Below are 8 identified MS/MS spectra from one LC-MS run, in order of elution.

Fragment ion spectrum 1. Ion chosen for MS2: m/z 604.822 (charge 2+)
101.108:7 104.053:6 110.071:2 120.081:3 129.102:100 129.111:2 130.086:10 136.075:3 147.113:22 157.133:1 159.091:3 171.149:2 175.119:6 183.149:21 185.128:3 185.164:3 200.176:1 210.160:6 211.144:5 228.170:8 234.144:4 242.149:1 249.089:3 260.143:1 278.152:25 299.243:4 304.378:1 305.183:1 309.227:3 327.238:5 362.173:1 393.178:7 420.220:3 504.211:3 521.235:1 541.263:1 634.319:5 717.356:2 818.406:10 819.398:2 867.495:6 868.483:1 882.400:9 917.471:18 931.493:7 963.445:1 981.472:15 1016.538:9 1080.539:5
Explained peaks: {"a1": 101.108, "immonium M": 104.053, "y1-H2O": 129.102, "y1-NH3": 130.086, "y1": 147.113, "a2": 200.176, "b2-H2O": 210.160, "b2-NH3": 211.144, "b2": 228.170, "int LQ": 242.149, "int TM(ox)": 249.089, "y2-H2O": 260.143, "y2": 278.152, "a3": 299.243, "b3-H2O": 309.227, "b3": 327.238, "int TM(ox)L": 362.173, "y3": 393.178, "y4-NH3": 504.211, "y4": 521.235, "y5": 634.319, "y6-CH4SO": 717.356, "y7-CH4SO": 818.406, "b8-CH4SO": 867.495, "y7": 882.400, "y8-CH4SO": 917.471, "b8": 931.493, "y8": 981.472, "y9-CH4SO": 1016.538, "y9": 1080.539}
Leading candidate: KVVTM(ox)LQDMK [99%]

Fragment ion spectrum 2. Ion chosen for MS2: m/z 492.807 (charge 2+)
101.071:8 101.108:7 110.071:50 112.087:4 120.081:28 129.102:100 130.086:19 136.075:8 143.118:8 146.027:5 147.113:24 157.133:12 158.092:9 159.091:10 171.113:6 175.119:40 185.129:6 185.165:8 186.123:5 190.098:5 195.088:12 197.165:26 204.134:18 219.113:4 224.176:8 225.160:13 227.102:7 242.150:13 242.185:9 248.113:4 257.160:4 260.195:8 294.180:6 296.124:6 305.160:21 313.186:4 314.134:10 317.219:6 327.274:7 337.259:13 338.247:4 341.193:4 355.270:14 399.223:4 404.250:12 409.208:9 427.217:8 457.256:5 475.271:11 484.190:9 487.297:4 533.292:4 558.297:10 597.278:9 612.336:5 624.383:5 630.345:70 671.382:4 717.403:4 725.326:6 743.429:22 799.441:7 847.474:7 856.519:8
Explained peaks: {"a1": 101.108, "y1-H2O": 129.102, "y1-NH3": 130.086, "y1": 147.113, "y2-H2O": 186.123, "y2": 204.134, "b2-H2O": 224.176, "b2-NH3": 225.160, "b2": 242.185, "int PES-H2O": 296.124, "int PES": 314.134, "y3": 317.219, "a3": 327.274, "b3-H2O": 337.259, "b3-NH3": 338.247, "b3": 355.270, "y4": 404.250, "int IPES": 427.217, "y5": 533.292, "y6-H2O": 612.336, "y6": 630.345, "y7": 743.429, "y8": 856.519}
Leading candidate: KLIPESIGK [99%]

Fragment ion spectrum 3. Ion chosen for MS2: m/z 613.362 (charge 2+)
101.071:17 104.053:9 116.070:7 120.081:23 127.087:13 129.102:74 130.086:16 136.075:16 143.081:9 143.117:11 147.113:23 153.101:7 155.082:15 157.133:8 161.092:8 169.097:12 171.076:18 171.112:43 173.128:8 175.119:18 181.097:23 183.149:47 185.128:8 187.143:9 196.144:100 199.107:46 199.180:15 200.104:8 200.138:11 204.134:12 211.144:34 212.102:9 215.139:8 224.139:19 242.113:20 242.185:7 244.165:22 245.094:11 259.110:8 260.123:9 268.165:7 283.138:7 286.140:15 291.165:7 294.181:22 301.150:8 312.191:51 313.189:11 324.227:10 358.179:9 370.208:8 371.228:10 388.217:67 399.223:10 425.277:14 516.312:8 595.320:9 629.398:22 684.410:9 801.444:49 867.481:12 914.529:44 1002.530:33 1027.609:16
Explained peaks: {"y1-H2O": 129.102, "y1-NH3": 130.086, "y1": 147.113, "a2": 171.112, "b2-H2O": 181.097, "b2": 199.107, "y2": 204.134, "int PSG": 242.113, "int LGD": 286.140, "y3": 291.165, "b3-H2O": 294.181, "b3": 312.191, "int KPS": 313.189, "int PIL": 324.227, "y4-H2O": 370.208, "y4": 388.217, "int ILGD": 399.223, "b4": 425.277, "y5": 516.312, "y6": 629.398, "y8": 801.444, "y9": 914.529, "y10": 1027.609}
Leading candidate: TPILGDLKPSGK [99%]

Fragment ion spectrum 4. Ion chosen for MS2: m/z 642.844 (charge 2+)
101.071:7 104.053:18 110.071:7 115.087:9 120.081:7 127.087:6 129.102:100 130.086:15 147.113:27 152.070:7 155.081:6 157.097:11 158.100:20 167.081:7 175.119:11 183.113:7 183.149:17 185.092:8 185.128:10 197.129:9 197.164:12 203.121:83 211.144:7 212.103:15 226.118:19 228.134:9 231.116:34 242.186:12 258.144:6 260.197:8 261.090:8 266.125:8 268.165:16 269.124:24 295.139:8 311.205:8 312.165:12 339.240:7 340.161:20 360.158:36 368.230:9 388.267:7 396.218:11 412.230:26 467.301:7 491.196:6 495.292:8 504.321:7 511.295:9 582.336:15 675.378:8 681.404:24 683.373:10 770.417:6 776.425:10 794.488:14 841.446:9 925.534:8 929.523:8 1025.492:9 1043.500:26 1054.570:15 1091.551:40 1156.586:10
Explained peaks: {"immonium Q": 101.071, "immonium M": 104.053, "immonium H": 110.071, "y1-H2O": 129.102, "y1-NH3": 130.086, "y1": 147.113, "a2": 203.121, "b2": 231.116, "y2-NH3": 258.144, "b3": 360.158, "y3": 412.230, "b4": 491.196, "y4": 511.295, "y5": 582.336, "y6": 681.404, "y7": 794.488, "y8": 925.534, "y9": 1054.570}
Leading candidate: MVEMIVAVHQK [99%]

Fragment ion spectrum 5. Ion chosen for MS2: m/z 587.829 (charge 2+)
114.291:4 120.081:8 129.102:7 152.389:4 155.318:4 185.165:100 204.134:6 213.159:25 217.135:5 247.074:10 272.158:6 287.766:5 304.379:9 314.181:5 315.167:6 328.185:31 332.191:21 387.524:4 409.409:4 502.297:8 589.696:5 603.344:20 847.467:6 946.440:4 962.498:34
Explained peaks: {"y1-H2O": 129.102, "a2": 185.165, "y2": 204.134, "b2": 213.159, "int DM": 247.074, "int LTG": 272.158, "y3-H2O": 314.181, "y3-NH3": 315.167, "b3": 328.185, "y3": 332.191, "y5": 502.297, "y6": 603.344, "y8": 847.467, "y9": 962.498}
Leading candidate: VIDMLTGLQGK [99%]

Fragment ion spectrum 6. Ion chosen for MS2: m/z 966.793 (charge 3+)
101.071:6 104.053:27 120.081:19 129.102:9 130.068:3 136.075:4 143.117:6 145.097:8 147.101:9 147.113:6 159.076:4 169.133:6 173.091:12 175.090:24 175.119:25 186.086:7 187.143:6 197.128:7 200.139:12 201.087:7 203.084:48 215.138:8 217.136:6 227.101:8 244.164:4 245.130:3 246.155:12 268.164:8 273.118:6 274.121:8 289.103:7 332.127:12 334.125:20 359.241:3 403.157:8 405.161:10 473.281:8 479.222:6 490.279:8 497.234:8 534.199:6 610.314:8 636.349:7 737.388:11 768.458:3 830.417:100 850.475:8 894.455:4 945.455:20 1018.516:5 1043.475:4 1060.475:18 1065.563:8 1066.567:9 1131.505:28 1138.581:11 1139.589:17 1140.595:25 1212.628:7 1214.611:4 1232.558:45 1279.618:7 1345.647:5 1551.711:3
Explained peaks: {"immonium Q": 101.071, "immonium M": 104.053, "immonium F": 120.081, "int TA-CO": 145.097, "int TG": 159.076, "int TA": 173.091, "a2": 175.090, "y1": 175.119, "int GQ": 186.086, "int IT-CO": 187.143, "int IT-H2O": 197.128, "int AE": 201.087, "b2": 203.084, "int IT": 215.138, "int MI-CO": 217.136, "int MI": 245.130, "y2": 246.155, "int SAN": 273.118, "y3": 359.241, "y4": 490.279, "y7": 830.417, "y8": 945.455, "y9": 1060.475, "y10": 1131.505, "y11": 1232.558, "y12": 1345.647}
Leading candidate: MAM(ox)AETGQGKLFSANITADDPNEMIAR [85%]

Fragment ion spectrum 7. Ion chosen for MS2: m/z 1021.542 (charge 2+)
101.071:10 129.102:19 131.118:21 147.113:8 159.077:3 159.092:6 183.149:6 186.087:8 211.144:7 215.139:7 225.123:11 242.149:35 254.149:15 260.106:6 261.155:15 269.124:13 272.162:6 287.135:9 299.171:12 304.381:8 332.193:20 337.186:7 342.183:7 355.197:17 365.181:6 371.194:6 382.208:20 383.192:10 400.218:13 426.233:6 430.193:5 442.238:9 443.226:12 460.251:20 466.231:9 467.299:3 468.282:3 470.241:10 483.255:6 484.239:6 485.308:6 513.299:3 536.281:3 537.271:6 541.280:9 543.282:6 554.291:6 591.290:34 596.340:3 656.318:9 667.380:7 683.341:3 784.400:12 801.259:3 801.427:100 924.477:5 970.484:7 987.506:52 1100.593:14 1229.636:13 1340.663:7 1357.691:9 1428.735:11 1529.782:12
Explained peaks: {"immonium Q": 101.071, "y1-H2O": 129.102, "y1": 147.113, "int GT": 159.077, "immonium W": 159.092, "int PI-CO": 183.149, "int QG": 186.087, "int PI": 211.144, "int TL": 215.139, "b2-NH3": 225.123, "b2": 242.149, "int GTL-H2O": 254.149, "int MQ": 260.106, "y2": 261.155, "int QGT-H2O": 269.124, "int GTL": 272.162, "int QGT": 287.135, "b3": 299.171, "y3": 332.193, "int PIM": 342.183, "int QEI": 371.194, "b4-H2O": 382.208, "b4-NH3": 383.192, "b4": 400.218, "int TAQE": 430.193, "y4-H2O": 442.238, "y4-NH3": 443.226, "y4": 460.251, "int PIMQ": 470.241, "a5": 485.308, "b5": 513.299, "int PIMQA": 541.280, "y5": 591.290, "b6-H2O": 596.340, "b7-H2O": 667.380, "y7-NH3": 784.400, "y7": 801.427, "b9-H2O": 924.477, "y8-NH3": 970.484, "y8": 987.506, "y9": 1100.593, "y10": 1229.636, "y11-NH3": 1340.663, "y11": 1357.691, "y12": 1428.735, "y13": 1529.782}
Leading candidate: LQGTLTAQEIWPIMQANK [99%]

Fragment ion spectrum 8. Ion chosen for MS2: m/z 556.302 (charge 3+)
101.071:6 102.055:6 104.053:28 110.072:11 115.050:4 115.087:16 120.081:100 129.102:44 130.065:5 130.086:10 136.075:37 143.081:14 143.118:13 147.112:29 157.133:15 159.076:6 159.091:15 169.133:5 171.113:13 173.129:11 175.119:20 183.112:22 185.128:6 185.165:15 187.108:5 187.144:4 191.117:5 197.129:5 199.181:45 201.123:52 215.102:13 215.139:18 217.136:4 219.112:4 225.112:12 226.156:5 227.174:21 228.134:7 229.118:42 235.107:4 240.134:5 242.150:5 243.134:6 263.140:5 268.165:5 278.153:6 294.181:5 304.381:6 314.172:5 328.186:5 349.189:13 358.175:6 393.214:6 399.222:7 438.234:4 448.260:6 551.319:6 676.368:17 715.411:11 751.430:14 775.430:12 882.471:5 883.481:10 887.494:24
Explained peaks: {"a1": 102.055, "immonium M": 104.053, "immonium F": 120.081, "y1-H2O": 129.102, "y1-NH3": 130.086, "y1": 147.112, "a2": 201.123, "int GGI": 228.134, "b2": 229.118, "y2": 278.153, "int IVD": 328.186, "y3": 349.189, "b3-H2O": 358.175, "int DIVA": 399.222, "y4": 448.260, "y6": 676.368, "y7": 775.430}
Leading candidate: EVFAAFGGIVDIVAMK [90%]

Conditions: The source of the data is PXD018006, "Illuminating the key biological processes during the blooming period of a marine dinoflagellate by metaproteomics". The analysed material came from Prorocentrum donghaiense. Sample details: material: cells (field phytoplankton); setting: coastal sea, dinoflagellate bloom area; extract: tryptic peptides, high-pH reversed-phase fraction. The digesting enzyme was trypsin. MS2 spectra: HCD, acquired on Q Exactive HF.